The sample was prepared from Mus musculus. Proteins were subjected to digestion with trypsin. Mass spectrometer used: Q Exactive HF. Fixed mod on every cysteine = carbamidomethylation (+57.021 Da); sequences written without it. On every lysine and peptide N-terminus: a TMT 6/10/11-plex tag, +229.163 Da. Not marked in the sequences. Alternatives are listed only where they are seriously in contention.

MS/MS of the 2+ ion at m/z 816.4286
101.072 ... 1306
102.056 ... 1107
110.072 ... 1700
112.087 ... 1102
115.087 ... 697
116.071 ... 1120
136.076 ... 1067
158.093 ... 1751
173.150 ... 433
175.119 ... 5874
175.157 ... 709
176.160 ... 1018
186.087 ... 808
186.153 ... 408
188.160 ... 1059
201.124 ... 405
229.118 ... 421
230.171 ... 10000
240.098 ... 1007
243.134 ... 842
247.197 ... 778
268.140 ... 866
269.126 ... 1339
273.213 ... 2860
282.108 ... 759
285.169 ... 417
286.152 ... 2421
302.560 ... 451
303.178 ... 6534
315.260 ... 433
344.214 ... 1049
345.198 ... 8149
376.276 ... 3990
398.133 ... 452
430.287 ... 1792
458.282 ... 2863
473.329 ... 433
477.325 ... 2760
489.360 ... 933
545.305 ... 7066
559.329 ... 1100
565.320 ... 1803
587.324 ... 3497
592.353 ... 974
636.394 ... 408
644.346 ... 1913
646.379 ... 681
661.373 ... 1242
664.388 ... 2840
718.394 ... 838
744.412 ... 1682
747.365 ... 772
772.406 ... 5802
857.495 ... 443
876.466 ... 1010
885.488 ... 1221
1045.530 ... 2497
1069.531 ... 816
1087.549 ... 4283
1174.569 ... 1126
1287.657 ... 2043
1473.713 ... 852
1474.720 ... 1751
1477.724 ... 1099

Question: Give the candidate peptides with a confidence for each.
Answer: DLEGQLSDLEQR [almost certain, 99%]

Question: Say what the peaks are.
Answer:
tag ion	230.171
b1	345.198
y4	545.305
y2	303.178
y1	175.119
b5	772.406
b8	1087.549
b3	587.324
b2	458.282
y9	1045.530
y2-NH3	286.152
y11	1287.657
b4	644.346
a2	430.287
y1-NH3	158.093
a5	744.412
Q immonium	101.072
b6	885.488
y10	1174.569
E immonium	102.056
R-NH3 immonium	112.087
a3	559.329
internal LE	243.134
b8-H2O	1069.531
internal GQ	186.087
y6	747.365
a6	857.495
internal DL	229.118
y2-H2O	285.169
internal LS	201.124

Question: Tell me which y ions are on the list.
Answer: y1, y2, y4, y6, y9, y10 and y11.